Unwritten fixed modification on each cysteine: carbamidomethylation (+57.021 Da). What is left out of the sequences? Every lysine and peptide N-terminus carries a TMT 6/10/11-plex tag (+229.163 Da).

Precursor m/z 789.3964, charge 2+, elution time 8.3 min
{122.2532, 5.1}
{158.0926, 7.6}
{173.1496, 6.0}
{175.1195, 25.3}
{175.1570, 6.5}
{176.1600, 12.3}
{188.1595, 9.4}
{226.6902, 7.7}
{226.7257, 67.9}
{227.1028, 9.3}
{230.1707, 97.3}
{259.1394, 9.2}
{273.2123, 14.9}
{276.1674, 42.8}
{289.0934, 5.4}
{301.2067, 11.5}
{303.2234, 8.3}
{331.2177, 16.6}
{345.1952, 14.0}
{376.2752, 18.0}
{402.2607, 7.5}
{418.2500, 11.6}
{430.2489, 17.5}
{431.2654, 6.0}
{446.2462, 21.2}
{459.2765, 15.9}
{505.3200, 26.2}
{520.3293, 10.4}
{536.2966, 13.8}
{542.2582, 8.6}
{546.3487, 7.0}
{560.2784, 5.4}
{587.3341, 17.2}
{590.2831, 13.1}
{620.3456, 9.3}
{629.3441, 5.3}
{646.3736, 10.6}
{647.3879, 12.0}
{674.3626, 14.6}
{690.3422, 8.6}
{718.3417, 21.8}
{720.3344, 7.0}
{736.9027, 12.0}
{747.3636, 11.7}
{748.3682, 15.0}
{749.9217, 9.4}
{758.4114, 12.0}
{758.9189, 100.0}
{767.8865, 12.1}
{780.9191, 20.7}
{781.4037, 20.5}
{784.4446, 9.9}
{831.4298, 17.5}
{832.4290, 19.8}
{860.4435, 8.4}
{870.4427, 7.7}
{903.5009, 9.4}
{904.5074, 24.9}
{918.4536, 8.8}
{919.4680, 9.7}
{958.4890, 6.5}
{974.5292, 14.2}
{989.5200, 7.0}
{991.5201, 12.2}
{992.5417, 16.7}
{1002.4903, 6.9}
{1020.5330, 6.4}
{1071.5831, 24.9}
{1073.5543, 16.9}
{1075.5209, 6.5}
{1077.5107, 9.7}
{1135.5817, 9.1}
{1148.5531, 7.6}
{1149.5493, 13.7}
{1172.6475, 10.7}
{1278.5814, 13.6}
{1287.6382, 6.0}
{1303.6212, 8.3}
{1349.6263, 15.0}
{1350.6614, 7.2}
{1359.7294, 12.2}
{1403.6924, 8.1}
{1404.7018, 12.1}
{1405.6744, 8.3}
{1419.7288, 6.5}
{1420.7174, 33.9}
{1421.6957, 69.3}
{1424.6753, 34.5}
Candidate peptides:
1) AECQISTGPETR, 90%
Chemical formula: C61[13C]4H109N18[15N]O24S
Error: +4.1 ppm
Backbone bonds with an ion: 8 of 11
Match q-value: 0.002
Precursor neutral mass: 1576.778 Da
Ion assignments: 175.1195 -> y_1, 276.1674 -> y_2, 747.3636 -> y_7, 860.4435 -> y_8, 1148.5531 -> y_10, 301.2067 -> b_1, 430.2489 -> b_2, 590.2831 -> b_3, 718.3417 -> b_4, 831.4298 -> b_5, 918.4536 -> b_6, 1403.6924 -> b_11, 158.0926 -> y_1-NH3, 259.1394 -> y_2-NH3, 542.2582 -> y_5-NH3, 1002.4903 -> b_7-NH3, 273.2123 -> a_1, 402.2607 -> a_2, 690.3422 -> a_4, 230.1707 -> intact tag, 919.4680 -> b_6 M+1, 1404.7018 -> b_11 M+1
Likely co-fragmented peptide: TQQSPSVDEK/2 at m/z 788.94, with 376.2752 -> y_1, 459.2765 -> b_2, 505.3200 -> y_2, 587.3341 -> b_3, 620.3456 -> y_3, 674.3626 -> b_4, 903.5009 -> y_6

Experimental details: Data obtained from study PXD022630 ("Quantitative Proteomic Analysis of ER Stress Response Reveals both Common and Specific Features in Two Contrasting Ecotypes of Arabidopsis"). The biological source of the sample is Arabidopsis thaliana. Recorded for this sample: material: whole seedlings. Cleaved with trypsin. Instrument used: Q Exactive. Fragmentation used: HCD.